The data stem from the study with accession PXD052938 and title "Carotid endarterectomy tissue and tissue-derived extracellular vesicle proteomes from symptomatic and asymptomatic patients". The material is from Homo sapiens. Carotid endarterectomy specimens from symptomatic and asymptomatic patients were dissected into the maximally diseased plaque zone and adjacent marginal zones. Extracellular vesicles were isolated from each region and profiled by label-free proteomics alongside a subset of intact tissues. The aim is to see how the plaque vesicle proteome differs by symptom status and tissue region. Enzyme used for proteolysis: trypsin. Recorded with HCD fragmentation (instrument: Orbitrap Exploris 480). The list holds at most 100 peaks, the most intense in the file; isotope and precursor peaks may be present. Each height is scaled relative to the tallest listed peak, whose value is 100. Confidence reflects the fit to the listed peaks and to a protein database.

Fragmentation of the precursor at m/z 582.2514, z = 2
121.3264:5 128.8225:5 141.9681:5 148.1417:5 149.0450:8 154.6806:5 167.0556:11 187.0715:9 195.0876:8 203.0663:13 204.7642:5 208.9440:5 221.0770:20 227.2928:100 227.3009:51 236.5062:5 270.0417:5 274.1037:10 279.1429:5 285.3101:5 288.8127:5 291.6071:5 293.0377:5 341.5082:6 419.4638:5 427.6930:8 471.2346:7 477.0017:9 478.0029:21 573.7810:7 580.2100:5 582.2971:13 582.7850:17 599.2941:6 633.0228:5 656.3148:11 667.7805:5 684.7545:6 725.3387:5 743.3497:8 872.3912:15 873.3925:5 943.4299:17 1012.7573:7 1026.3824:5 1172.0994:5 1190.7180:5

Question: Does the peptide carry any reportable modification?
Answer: Negative.

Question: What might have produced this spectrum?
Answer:
  GHIYQGSEADS, very strong, 99%

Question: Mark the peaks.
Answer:
- 195.0876: b(2)
- 203.0663: y(2)-H2O
- 221.0770: y(2)
- 274.1037: y(3)-H2O
- 427.6930: b(8)-H2O++
- 471.2346: b(4)
- 599.2941: b(5)
- 656.3148: b(6)
- 725.3387: b(7)-H2O
- 743.3497: b(7)
- 872.3912: b(8)
- 873.3925: b(8) iso1
- 943.4299: b(9)

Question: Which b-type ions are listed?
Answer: b2, b4, b5, b6, b7, b8 and b9.

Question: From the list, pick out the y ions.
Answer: y2.

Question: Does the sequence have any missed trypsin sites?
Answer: It has none.